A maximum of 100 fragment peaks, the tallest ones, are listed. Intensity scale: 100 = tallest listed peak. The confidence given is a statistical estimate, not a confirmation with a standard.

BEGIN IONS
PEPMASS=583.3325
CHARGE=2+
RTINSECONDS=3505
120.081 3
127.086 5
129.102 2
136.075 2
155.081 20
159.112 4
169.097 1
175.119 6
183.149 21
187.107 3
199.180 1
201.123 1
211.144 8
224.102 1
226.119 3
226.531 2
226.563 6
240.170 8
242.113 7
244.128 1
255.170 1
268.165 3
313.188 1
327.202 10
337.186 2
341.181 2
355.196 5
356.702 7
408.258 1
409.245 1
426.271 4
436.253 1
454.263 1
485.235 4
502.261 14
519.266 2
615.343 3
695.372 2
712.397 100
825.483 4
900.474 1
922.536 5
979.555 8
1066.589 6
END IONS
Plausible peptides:
#1 VSGPIPLPTER [99%]
Modified residues: none; Calculated monoisotopic mass: 1164.6503 Da; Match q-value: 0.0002; Protein match: Small ribosomal subunit protein uS10 (rpsJ, A0ABX5QRJ5); Location: 36-46; Precursor neutral mass: 1164.650 Da; Residues the ladder does not order: P8-E10
Interpreted peaks: 712.397 y6 | 183.149 int. PI-CO | 155.081 int. GP | 502.261 y4 | 979.555 y9 | 211.144 int. PI | 242.113 int. SGP | 356.702 y6 2+ | 1066.589 y10 | 175.119 y1 | 127.086 int. GP-CO | 355.196 int. SGPI | 922.536 y8 | 426.271 a5 | 825.483 y7 | 159.112 a2 | 485.235 y4-NH3 | 268.165 int. GPI | 226.119 b3-H2O | 615.343 y5 | 187.107 b2 | 341.181 b4 | 695.372 y6-NH3 | 409.245 int. PLPT | 454.263 b5 | 224.102 int. SGP-H2O | 169.097 b2-H2O | 436.253 b5-H2O | 244.128 b3 | 313.188 a4

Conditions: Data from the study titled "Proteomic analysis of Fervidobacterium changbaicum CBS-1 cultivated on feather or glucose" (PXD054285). The analysed material came from Fervidobacterium changbaicum. Recorded for this sample: strain: CBS-1; genome: CP026721. The protease used was trypsin. These spectra were measured on Orbitrap Exploris 480.